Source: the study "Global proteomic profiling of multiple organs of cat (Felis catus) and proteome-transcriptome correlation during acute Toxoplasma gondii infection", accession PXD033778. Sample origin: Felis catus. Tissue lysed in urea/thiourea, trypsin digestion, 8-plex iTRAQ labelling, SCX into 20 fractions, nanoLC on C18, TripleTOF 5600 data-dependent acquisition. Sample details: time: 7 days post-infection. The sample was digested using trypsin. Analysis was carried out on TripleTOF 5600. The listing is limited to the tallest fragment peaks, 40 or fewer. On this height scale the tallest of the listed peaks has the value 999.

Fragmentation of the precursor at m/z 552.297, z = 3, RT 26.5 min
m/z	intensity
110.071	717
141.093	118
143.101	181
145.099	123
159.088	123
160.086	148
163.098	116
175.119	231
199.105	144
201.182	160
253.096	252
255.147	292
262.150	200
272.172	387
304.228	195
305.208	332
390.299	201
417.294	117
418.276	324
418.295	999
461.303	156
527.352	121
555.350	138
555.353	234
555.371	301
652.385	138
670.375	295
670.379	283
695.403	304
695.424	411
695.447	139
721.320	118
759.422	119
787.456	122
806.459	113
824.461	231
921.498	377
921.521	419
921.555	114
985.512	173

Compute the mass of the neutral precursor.
Mass (neutral) 1653.869 Da, computed as (m/z − 1.00728) × 3.

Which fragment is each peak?
175.119 y1, 272.172 y2, 759.422 y7, 985.512 y9, 418.295 b1, 555.353 b2, 670.379 b3, 255.147 y2-17, 695.424 y7-64, 824.461 y8-64, 390.299 a1, 527.352 a2, 110.071 imm(H)

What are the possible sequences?
1. [+304.2054]-LHDPEGM[+15.9949]GIIPR, high

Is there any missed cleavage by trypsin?
Zero missed sites.

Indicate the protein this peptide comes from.
Kinesin-like protein (KIF5B, A0ABI7ZCH8), residues 99 to 110.

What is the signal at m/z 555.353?
m/z 555.353 corresponds to b2, i.e. the first 2 residues (LH), charge 1+.

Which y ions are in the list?
y1, y2, y7 and y9.